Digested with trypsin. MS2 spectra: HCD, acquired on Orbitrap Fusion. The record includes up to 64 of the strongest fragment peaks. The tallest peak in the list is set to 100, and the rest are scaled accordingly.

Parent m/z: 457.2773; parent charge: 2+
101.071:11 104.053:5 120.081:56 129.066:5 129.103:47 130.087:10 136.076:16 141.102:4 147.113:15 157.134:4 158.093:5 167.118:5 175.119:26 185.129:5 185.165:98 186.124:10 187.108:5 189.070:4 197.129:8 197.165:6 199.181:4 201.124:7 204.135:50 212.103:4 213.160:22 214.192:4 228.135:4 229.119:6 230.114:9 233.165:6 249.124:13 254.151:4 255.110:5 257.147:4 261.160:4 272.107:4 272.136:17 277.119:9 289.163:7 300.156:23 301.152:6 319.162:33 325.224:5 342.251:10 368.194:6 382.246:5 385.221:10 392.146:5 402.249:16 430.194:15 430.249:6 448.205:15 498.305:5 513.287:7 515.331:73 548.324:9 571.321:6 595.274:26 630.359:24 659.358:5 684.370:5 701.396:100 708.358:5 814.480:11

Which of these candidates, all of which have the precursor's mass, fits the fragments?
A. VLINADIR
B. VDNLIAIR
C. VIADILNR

C, namely VIADILNR. Matching the b and y ions to the spectrum gives 4 for A, 2 for B and 8 for C.

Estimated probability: 0.99
Peaks accounted for:
175.119 y1
289.163 y2
402.249 y3
515.331 y4
630.359 y5
701.396 y6
814.480 y7
213.160 b2
158.093 y1-NH3
272.136 y2-NH3
385.221 y3-NH3
498.305 y4-NH3
684.370 y6-NH3
185.165 a2
157.134 int(IA-CO)
185.129 int(IA)
201.124 int(DI-CO)
228.135 int(LN)
229.119 int(DI)
300.156 int(IAD)
Looks chimeric with: KIGMTQIFEDGK (3+, m/z 456.24): y1 147.113, y2 204.135, y3 319.162, b4 430.249, y4 448.205, y5 595.274, b6 659.358, y6 708.358